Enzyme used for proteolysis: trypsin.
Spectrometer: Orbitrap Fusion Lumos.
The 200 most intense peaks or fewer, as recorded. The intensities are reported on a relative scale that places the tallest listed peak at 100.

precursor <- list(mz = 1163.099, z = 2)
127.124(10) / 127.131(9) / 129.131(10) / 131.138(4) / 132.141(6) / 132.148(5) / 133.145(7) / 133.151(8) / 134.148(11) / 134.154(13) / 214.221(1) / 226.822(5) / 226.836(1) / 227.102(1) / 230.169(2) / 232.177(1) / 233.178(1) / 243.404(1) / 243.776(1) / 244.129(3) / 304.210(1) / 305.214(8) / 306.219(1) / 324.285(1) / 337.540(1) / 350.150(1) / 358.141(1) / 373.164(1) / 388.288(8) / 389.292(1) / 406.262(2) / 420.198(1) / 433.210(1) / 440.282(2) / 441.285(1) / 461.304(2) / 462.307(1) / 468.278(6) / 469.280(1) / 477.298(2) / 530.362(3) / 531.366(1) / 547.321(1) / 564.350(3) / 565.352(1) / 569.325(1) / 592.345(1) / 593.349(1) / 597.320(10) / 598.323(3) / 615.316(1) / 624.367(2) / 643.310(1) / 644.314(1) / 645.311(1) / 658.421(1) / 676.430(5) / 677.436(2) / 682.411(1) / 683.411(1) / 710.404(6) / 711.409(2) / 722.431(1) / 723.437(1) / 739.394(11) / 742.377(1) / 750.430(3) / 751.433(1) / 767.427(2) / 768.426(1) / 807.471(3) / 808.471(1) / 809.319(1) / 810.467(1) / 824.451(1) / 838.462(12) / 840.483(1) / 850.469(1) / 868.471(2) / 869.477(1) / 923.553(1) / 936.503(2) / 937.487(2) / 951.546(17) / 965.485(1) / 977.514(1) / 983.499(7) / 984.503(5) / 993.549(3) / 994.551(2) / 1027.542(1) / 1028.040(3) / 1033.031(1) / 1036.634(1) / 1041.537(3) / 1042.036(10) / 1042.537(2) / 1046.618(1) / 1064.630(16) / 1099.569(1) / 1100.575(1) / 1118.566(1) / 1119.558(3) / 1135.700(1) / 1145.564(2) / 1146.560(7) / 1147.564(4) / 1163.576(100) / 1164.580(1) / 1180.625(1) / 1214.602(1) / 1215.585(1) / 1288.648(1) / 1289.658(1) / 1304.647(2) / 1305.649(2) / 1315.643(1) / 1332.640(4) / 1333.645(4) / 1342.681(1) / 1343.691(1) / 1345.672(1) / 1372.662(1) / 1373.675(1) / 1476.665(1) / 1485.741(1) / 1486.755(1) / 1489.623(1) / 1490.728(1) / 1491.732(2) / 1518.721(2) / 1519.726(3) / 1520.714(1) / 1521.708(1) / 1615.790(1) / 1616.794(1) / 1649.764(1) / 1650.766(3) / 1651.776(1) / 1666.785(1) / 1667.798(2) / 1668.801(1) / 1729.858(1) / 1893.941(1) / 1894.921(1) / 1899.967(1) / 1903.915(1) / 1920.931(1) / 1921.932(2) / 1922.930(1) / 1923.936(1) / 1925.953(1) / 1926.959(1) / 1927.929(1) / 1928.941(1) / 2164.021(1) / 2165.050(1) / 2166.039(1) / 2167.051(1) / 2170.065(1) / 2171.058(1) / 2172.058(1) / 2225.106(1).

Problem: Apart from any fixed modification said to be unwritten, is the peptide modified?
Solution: Yes, specifically a TMTpro tag on the N-terminus and a TMTpro tag on K11.

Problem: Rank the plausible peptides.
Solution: [+304.2071]-YEIGTDYWWMK[+304.2071]PQ, confident, 99%

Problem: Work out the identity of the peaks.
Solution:
127.12: reporter ion
127.13: reporter ion
129.13: reporter ion
131.14: reporter ion
132.14: reporter ion
132.15: reporter ion
133.15: reporter ion
133.15: reporter ion
134.15: reporter ion
134.15: reporter ion
227.10: y2-NH3
244.13: y2
305.21: whole tag
306.22: whole tag iso1
440.28: a1
441.29: a1 iso1
468.28: b1
469.28: b1 iso1
569.33: a2
597.32: b2
598.32: b2 iso1
658.42: y3-H2O
676.43: y3
677.44: y3 iso1
682.41: a3
683.41: a3 iso1
710.40: b3
711.41: b3 iso1
750.43: internal WMK[+304.2071]
751.43: internal WMK[+304.2071] iso1
767.43: b4
768.43: b4 iso1
807.47: y4
808.47: y4 iso1
840.48: a5
850.47: b5-H2O
868.47: b5
869.48: b5 iso1
936.50: internal WWMK[+304.2071]
965.49: b6-H2O
983.50: b6
984.50: b6 iso1
993.55: y5
994.55: y5 iso1
1033.03: b11-NH3^2+
1041.54: b11^2+
1118.57: a7
1146.56: b7
1147.56: b7 iso1
1304.65: a8
1305.65: a8 iso1
1332.64: b8
1333.65: b8 iso1
1342.68: y7
1343.69: y7 iso1
1490.73: a9
1518.72: b9
1519.73: b9 iso1
1615.79: y10
1616.79: y10 iso1
1649.76: b10
1650.77: b10 iso1
1651.78: b10 iso2

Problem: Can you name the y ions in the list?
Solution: y2, y3, y4, y5, y7 and y10.

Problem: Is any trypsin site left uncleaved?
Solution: No missed sites.

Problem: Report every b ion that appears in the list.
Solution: b1, b2, b3, b4, b5, b6, b7, b8, b9, b10 and b11.

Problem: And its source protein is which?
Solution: ABC-type Dipeptide transport protein, periplasmic (dppA, Q6MQU9), residues 528 to 540.